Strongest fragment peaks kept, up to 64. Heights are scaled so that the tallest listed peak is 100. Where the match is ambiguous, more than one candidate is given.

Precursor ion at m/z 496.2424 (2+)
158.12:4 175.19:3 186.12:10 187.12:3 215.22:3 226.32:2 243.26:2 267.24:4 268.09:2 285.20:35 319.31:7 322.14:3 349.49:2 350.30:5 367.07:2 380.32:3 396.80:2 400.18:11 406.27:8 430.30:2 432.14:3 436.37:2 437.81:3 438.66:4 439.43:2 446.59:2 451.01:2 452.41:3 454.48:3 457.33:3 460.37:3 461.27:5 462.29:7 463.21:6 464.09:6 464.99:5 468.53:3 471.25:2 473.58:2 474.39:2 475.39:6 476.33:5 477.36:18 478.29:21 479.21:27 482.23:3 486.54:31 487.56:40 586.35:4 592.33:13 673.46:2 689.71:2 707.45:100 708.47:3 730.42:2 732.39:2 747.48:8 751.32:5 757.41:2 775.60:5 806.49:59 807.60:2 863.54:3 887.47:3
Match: NAVDVSSGSR
Est. probability: 99%
PTMs: none
Calculated mass: 990.4730 Da
Error: -2.8 ppm
Share of listed intensity explained: 56%
Bonds covered: 7 of 9
Organism: Bacteroides thetaiotaomicron
Neutral mass: 990.470 Da
Ion assignments: y1 175.19; b2 186.12; b3-H2O 267.24; b3 285.20; y3 319.31; b4 400.18; y4 406.27; b5-NH3 482.23; prec-H2O(2+) 487.56; b6 586.35; y6 592.33; b7 673.46; y7 707.45; y7 13C 708.47; b8 730.42; y8 806.49; y8 13C 807.60

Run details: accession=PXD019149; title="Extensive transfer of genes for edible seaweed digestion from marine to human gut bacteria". The sample was taken from Bacteroides thetaiotaomicron. Experimental condition: strain: 3731. The protease here was trypsin. The mass spectrometer used was LTQ Orbitrap Classic, with CID as the fragmentation method. Fragment masses are of low resolution, good to about 0.5 m/z.